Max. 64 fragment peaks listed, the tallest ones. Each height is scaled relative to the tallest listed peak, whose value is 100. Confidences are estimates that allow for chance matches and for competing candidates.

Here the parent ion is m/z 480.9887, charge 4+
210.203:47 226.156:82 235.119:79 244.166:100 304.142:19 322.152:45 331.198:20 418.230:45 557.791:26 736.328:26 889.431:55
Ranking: {"SPHPTSEAPKVENESSPK": 0.90}
Mods: none; Formula: C81H129N23O31; Theoretical neutral mass: 1919.9225 Da; Bond coverage: 8 of 17; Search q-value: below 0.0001; Protein match: Uncharacterized protein (BN1205_024640, V4ZPQ9); Location: 393-410; Precursor neutral mass: 1919.926 Da
Annotation:
mz,ion
244.166,y2
331.198,y3
418.230,y4
889.431,y8
557.791,y10^2
322.152,b3
304.142,b6^2
736.328,b7
226.156,y2-H2O
235.119,internal-PH

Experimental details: Organism of origin: Toxoplasma gondii RH. The study looks for proteins that interact with the Toxoplasma gondii guanylate cyclase (GC) complex using BioID proximity labeling. Tachyzoites expressing endogenously tagged GC-BirA-3HA and parental untagged tachyzoites were labeled with biotin, and biotinylated proteins were captured on streptavidin beads and identified by LC-MS/MS, with two biological replicates per line. Sample details: strain: RH; material: tachyzoites (purified from human foreskin fibroblasts); treatment: biotin 160 µM; time: 18 h; medium: D10 medium on human foreskin fibroblasts; extract: streptavidin pull-down of biotinylated proteins, on-bead trypsin digest. Proteins were digested with trypsin. Spectra were acquired on Q Exactive.